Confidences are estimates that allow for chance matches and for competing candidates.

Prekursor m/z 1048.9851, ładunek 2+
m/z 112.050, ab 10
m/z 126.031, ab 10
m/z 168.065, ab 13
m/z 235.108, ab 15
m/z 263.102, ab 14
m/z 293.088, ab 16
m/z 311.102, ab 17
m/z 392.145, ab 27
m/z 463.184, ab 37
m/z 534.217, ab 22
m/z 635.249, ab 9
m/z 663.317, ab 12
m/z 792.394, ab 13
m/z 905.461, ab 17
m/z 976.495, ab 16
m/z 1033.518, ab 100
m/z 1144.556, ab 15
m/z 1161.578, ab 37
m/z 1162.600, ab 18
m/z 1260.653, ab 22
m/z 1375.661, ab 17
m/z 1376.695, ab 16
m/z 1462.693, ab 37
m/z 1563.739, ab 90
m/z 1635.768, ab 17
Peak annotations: 905.461 is y8; 976.495 is y9; 1033.518 is y10; 1161.578 is y11; 1260.653 is y12; 1375.661 is y13; 1462.693 is y14; 1563.739 is y15; 263.102 is b2; 392.145 is b3; 463.184 is b4; 534.217 is b5; 1144.556 is y11-NH3; 235.108 is a2
Best match: DFEAATSDVQGALEDTQTAK [secure]
Modified residues: none; Formula: C87H137N23O37; Theoretical neutral mass: 2095.9546 Da; Precursor mass error: +0.5 ppm; Explained intensity: 75%; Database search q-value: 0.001; Taxon: Exaiptasia diaphana; Order not shown by the fragments: D1-F2, L13-K20

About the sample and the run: Sample species: Exaiptasia diaphana. Phosphoproteomics of the sea anemone Aiptasia comparing aposymbiotic (symbiont-free) and symbiotic anemones. Digestion enzyme: trypsin. These are deconvoluted peaks, so an ion of higher charge, the precursor included, can appear at its 1+ m/z.